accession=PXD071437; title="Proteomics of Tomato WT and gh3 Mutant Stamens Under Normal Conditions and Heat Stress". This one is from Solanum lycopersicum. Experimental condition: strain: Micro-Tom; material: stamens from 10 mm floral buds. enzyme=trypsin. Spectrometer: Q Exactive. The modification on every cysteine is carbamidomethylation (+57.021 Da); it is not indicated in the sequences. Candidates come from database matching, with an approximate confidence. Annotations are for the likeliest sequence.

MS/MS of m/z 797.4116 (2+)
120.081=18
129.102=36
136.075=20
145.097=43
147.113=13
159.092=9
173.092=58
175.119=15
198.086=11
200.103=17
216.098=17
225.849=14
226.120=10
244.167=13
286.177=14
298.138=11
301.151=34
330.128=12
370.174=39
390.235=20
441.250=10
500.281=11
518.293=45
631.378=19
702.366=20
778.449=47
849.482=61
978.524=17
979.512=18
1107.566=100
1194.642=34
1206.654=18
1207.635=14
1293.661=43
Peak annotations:
- 147.113: y1
- 390.235: y4
- 518.293: y5
- 631.378: y6
- 778.449: y7
- 849.482: y8
- 978.524: y9
- 1107.566: y10
- 1293.661: y12
- 173.092: b2
- 301.151: b3
- 129.102: y1-H2O
- 500.281: y5-H2O
- 702.366: y13-H2O++
- 370.174: b4-H2O
- 145.097: a2
- 198.086: int(QS-H2O)
- 200.103: int(AQ)
- 216.098: int(QS)
- 330.128: int(EEA)
- 120.081: imm(F)
What it could be:
#1 TAQSVEEAFIQTAAK, probability 99%
Molecular formula: C69H112N18O25 | Calculated monoisotopic mass: 1592.8046 Da | Mass error: +2.5 ppm | Backbone bonds with an ion: 10 of 14 | Protein: Uncharacterized protein (A0A3Q7FZW8) | Taxon: Solanum lycopersicum | Neutral mass: 1592.809 Da | Residues the ladder does not order: T1-A2, S4-V5, T12-A14